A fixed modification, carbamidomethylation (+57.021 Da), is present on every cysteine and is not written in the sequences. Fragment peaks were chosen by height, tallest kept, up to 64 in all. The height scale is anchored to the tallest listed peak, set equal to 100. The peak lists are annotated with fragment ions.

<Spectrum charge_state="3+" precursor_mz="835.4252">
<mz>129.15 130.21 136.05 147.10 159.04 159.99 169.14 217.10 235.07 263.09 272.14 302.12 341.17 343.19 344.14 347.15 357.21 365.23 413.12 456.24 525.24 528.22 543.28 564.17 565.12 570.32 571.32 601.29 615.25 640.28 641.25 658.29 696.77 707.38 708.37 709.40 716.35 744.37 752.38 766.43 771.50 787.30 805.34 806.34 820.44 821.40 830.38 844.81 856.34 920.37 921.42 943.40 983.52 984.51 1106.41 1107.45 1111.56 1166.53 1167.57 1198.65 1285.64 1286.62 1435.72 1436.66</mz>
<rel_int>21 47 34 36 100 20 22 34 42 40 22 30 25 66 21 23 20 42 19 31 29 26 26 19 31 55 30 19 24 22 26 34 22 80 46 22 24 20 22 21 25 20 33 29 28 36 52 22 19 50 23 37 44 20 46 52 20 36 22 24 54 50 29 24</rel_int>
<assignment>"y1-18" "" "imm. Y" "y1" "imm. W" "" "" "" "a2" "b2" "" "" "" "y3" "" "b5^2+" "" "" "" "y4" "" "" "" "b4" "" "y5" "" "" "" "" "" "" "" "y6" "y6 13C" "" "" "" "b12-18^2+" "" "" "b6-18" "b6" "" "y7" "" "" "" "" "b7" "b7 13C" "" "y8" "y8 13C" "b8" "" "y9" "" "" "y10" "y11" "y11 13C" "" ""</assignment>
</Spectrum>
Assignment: FDWDKLDWISSQYLHNLPVK - almost certain
Modifications: none
Formula: C119H170N28O32
Theoretical neutral mass: 2503.2536 Da
Precursor error: +0.1 ppm
Matched intensity: 49%
Backbone bonds with an ion: 16 of 19
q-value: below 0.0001
Source protein: Glutamate--tRNA ligase (gltX, Q119Z5)
Residues: 311-330
Measured neutral mass: 2503.254 Da
Stretches of unproven order: F1-D2, W3-D4, P18-V19

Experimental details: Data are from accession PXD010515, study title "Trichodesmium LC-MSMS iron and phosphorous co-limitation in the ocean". Derived from Trichodesmium erythraeum IMS101. Sample details: strain: IMS101. The digest was prepared with trypsin. Data were collected on Orbitrap Fusion. MS2 resolution: low (0.5 m/z tolerance).